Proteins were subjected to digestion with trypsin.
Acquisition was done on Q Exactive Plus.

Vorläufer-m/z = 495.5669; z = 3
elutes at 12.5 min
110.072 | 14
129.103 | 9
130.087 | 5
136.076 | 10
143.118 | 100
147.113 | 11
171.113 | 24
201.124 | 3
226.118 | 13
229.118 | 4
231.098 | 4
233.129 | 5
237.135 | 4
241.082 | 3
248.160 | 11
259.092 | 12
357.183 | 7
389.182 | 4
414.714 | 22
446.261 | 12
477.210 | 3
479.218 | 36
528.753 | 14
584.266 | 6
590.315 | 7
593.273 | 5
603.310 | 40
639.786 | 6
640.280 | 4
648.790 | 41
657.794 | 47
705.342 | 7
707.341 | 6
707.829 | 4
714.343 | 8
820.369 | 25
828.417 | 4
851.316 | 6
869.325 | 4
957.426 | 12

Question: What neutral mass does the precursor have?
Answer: 1483.679 Da, calculated as (m/z − 1.00728) × 3.

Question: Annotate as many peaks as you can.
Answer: imm H at 110.072, y1-H2O at 129.103, y1-NH3 at 130.087, a2 at 143.118, y1 at 147.113, b2 at 171.113, int(VE-CO) at 201.124, int(VE) at 229.118, int(EE-CO) at 231.098, int(VH) at 237.135, int(EE-H2O) at 241.082, y2 at 248.160, int(EE) at 259.092, y4 at 446.261, y9++ at 479.218, y10++ at 528.753, y11-H2O++ at 584.266, y6 at 590.315, y11++ at 593.273, y12-H2O++ at 648.790, y12++ at 657.794, y7 at 705.342, y8 at 820.369, y9 at 957.426

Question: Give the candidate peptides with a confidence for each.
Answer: AVEEVHDDGSPTTK
Confidence in the match: 0.99

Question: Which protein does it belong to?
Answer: 26S proteasome non-ATPase regulatory subunit 7 (NEZAVI_LOCUS2396, A0A9P0GYY5), residues 143 to 156.

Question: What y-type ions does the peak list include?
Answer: y1, y2, y4, y6, y7, y8, y9, y10, y11 and y12.

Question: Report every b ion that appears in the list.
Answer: b2.